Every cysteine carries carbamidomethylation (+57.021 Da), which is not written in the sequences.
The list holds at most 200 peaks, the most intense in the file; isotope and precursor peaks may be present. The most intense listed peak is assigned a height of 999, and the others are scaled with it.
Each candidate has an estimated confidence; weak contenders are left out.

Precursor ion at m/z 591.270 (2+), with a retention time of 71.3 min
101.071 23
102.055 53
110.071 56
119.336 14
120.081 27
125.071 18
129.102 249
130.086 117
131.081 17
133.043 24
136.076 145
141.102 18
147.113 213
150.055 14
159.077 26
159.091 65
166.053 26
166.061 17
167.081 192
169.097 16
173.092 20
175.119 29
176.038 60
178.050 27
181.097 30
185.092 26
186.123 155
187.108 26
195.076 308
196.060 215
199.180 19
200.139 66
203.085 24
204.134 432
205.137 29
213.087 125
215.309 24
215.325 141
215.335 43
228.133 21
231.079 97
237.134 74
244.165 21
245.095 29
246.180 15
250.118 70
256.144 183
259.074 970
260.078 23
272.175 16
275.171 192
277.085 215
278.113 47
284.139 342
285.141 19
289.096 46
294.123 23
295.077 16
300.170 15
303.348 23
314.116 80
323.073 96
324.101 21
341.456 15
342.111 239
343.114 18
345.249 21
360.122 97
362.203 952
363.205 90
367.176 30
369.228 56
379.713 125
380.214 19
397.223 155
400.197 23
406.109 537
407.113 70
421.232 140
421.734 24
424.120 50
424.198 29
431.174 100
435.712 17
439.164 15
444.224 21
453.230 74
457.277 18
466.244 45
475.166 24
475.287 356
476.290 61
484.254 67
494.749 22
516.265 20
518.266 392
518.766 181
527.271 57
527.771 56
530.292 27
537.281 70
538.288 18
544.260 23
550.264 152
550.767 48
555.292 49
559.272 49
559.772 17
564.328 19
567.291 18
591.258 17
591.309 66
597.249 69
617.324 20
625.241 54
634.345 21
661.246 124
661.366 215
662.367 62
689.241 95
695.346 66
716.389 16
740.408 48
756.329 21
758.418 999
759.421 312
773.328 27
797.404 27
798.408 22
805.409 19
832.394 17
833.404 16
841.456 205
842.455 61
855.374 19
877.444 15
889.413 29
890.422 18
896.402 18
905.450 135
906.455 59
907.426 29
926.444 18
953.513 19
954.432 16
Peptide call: EM[+15.9949]M[+15.9949]PWISAGK
How sure: 99%
Alternatives: none close
Modified residues: oxidation on M2 and oxidation on M3
Calculated mass: 1180.5257 Da
Intensity explained: 65%
Bond coverage: 8 of 9
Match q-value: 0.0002
Neutral mass: 1180.525 Da
Residues the ladder does not order: E1-M2
Peak assignments:
147.113: y1
204.134: y2
275.171: y3
362.203: y4
475.287: y5
661.366: y6
758.418: y7
379.713: y7++
905.450: y8
453.230: y8++
277.085: b2
424.120: b3
129.102: y1-H2O
130.086: y1-NH3
186.123: y2-H2O
187.108: y2-NH3
457.277: y5-H2O
740.408: y7-H2O
841.456: y8-CH4SO
421.232: y8-CH4SO++
444.224: y8-H2O++
213.087: b2-CH4SO
259.074: b2-H2O
360.122: b3-CH4SO
406.109: b3-H2O
689.241: b5-H2O
102.055: a1
559.272: precursor-CH4SO++
131.081: SA-CO internal
159.077: SA internal
245.095: M[+15.9949]P internal
256.144: PW-CO internal
272.175: WI-CO internal
284.139: PW internal
295.077: M[+15.9949]M[+15.9949] internal
300.170: WI internal
397.223: PWI internal
431.174: M[+15.9949]PW internal
484.254: PWIS internal
544.260: M[+15.9949]PWI internal
555.292: PWISA internal
159.091: Imm-W
205.137: y2 M+1
260.078: b2-H2O M+1
285.141: PW internal M+1
363.205: y4 M+1
380.214: y7++ M+1
407.113: b3-H2O M+1
421.734: y8-CH4SO++ M+1
476.290: y5 M+1
559.772: precursor-CH4SO++ M+1
662.367: y6 M+1
759.421: y7 M+1
842.455: y8-CH4SO M+1
906.455: y8 M+1

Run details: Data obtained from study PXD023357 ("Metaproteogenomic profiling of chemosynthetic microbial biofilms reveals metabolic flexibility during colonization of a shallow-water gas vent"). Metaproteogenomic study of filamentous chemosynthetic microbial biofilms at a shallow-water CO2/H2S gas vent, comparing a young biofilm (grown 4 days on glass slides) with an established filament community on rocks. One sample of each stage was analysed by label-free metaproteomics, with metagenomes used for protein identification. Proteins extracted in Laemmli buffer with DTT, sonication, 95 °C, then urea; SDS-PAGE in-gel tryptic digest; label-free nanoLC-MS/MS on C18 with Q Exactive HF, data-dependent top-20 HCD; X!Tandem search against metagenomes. Sample details: organism: microbial mat metagenome (Epsilon- and Gammaproteobacteria); material: filamentous microbial biofilm; setting: shallow-water marine gas vent, about 3 m depth; extract: total protein, Laemmli buffer and urea, in-gel trypsin digest; method: label-free nanoLC-MS/MS, C18, Q Exactive HF, data-dependent acquisition. Digestion enzyme: trypsin.